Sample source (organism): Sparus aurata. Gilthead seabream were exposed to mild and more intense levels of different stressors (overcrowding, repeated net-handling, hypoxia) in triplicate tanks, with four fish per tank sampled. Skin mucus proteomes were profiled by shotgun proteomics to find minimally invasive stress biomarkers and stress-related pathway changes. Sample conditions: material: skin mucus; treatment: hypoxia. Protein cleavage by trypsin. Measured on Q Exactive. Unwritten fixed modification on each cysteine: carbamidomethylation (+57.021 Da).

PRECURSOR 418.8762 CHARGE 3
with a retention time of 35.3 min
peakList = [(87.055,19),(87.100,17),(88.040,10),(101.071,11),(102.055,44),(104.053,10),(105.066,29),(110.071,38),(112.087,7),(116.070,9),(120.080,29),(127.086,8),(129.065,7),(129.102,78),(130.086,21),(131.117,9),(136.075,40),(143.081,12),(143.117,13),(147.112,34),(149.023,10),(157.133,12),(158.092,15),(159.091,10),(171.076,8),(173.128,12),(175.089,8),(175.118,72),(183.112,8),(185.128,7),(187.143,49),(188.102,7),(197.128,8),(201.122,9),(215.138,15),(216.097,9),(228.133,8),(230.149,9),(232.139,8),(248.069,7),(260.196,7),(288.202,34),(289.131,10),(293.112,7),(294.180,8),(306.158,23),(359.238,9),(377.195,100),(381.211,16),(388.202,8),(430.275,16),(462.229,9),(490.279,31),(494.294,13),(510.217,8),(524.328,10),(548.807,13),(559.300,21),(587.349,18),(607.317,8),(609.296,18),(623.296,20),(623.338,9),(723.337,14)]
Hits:
1. TKYENELAMR, very strong
Mods: none
Elemental formula: C53H87N15O18S
Bonds covered: 5 of 9
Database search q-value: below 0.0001
Ions assigned: 87.06 -> imm N, 102.06 -> imm E, 104.05 -> imm M, 112.09 -> imm R-NH3, 136.08 -> imm Y, 158.09 -> y1-NH3, 175.12 -> y1, 188.10 -> b3-H2O++, 230.15 -> b2, 289.13 -> y2-NH3, 306.16 -> y2, 377.20 -> y3, 490.28 -> y4